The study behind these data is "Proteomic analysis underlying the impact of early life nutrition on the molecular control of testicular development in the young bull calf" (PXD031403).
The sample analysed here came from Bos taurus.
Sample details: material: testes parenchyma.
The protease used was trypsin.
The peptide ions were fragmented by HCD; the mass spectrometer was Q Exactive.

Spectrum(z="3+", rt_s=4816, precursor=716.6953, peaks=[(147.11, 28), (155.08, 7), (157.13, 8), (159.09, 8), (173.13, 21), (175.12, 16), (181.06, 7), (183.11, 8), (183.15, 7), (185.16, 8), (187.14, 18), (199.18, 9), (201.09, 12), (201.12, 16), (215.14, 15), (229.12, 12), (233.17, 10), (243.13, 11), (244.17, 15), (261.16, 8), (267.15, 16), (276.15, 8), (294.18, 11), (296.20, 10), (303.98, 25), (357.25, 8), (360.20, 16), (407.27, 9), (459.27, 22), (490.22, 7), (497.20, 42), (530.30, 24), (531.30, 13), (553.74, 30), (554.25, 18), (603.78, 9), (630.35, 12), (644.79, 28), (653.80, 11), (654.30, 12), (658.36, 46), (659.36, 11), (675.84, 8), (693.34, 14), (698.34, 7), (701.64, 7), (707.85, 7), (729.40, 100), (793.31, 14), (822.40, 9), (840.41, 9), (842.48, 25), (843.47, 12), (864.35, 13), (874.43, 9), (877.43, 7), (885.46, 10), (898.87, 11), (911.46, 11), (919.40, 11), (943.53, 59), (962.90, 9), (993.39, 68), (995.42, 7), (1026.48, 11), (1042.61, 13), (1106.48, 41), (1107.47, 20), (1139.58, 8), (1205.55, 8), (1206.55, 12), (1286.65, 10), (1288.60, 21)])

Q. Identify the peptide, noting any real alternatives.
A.
1. PHNEEDAAELVTIAQAVNAR: very strong, 99%

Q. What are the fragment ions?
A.
173.13: int(VT-CO)
175.12: y1
183.11: int(VT-H2O)
187.14: int(TI-CO)
201.09: int(AE)
201.12: int(VT)
215.14: int(TI)
243.13: int(EL)
360.20: y3
459.27: y4
497.20: b9^2
530.30: y5
553.74: b10^2
644.79: b12-H2O^2
653.80: b12^2
658.36: y6
729.40: y7
793.31: b7
842.48: y8
864.35: b8
943.53: y9
993.39: b9
1042.61: y10
1106.48: b10
1205.55: b11